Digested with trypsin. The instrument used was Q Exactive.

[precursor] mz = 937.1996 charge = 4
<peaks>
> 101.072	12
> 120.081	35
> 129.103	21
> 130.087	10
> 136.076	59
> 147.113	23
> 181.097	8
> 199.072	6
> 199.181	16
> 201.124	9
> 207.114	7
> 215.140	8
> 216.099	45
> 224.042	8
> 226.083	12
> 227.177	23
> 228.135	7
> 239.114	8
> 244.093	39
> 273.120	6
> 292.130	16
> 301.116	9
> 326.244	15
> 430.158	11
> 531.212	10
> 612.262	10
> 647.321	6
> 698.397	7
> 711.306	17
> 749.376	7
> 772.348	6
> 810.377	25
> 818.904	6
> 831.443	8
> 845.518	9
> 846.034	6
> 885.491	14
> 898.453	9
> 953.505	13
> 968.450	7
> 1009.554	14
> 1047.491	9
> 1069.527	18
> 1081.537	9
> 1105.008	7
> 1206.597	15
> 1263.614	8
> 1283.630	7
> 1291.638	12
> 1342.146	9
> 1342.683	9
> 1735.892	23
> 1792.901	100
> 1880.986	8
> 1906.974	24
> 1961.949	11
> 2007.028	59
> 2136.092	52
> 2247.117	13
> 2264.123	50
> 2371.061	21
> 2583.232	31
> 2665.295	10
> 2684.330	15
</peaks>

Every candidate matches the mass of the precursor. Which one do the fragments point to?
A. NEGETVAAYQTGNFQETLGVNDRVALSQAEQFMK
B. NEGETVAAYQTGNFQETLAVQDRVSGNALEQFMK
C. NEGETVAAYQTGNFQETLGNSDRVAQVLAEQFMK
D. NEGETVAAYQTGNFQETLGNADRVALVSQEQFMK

A, that is, NEGETVAAYQTGNFQETLGVNDRVALSQAEQFMK.

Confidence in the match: 99%
Labelled peaks: 147.113: y1, 968.450: y8, 1081.537: y9, 818.904: y14 2+, 1735.892: y15, 1792.901: y16, 953.505: y17 2+, 2007.028: y18, 2136.092: y19, 2264.123: y20, 1291.638: y23 2+, 1342.146: y24 2+, 244.093: b2, 301.116: b3, 430.158: b4, 531.212: b5, 772.348: b8, 2665.295: b25, 129.103: y1-H2O, 130.087: y1-NH3, 2247.117: y20-NH3, 226.083: b2-H2O, 612.262: b6-H2O, 216.099: a2, 273.120: a3, 201.124: int. TV, 215.140: int. TL, 292.130: int. YQ, 101.072: Q immonium, 120.081: F immonium, 136.076: Y immonium